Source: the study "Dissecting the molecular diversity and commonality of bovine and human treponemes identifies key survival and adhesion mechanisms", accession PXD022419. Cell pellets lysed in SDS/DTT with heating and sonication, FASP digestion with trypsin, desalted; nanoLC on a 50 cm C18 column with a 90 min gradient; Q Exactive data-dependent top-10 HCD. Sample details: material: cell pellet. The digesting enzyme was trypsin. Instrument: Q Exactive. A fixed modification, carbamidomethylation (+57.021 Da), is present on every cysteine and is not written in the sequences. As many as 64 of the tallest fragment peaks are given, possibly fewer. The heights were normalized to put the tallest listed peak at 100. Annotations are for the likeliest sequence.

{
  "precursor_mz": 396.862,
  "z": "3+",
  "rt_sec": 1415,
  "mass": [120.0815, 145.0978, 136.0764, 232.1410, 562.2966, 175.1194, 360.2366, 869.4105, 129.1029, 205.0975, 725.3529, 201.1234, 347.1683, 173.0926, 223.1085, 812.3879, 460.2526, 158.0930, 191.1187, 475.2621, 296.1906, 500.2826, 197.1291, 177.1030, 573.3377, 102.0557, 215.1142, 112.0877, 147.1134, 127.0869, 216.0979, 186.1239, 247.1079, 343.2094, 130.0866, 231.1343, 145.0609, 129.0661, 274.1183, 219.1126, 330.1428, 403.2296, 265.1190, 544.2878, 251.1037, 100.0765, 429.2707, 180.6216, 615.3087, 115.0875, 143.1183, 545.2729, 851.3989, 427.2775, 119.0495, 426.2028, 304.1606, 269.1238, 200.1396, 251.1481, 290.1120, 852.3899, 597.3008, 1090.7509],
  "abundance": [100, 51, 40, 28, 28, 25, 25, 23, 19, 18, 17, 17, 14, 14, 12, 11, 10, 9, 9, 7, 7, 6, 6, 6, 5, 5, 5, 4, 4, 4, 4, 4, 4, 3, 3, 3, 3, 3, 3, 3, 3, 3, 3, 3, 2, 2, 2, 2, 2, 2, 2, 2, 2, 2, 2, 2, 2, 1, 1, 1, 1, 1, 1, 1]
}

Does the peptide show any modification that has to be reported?
The answer is no.

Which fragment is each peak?
175.12 [y1]; 360.24 [y3]; 180.62 [y3²⁺]; 475.26 [y4]; 562.30 [y5]; 725.35 [y6]; 812.39 [y7]; 869.41 [y8]; 173.09 [b2]; 158.09 [y1-NH3]; 343.21 [y3-NH3]; 544.29 [y5-H2O]; 545.27 [y5-NH3]; 851.40 [y8-H2O]; 852.39 [y8-NH3]; 426.20 [y8-H2O²⁺]; 145.10 [a2]; 145.06 [int. GS]; 177.10 [int. FG-CO]; 186.12 [int. GK]; 191.12 [int. AF-CO]; 205.10 [int. FG]; 219.11 [int. AF]; 223.11 [int. SY-CO]; 251.10 [int. SY]; 112.09 [immonium R-NH3]; 120.08 [immonium F]; 136.08 [immonium Y]

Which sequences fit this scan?
TAFGSYSDGKR
Certainty: secure
Probably co-isolated: AKNTAEIIDGR, 3+, precursor 396.55. Ions: 200.14 [b2]; 232.14 [y2]; 347.17 [y3]; 460.25 [y4]; 573.34 [y5]; 615.31 [b6]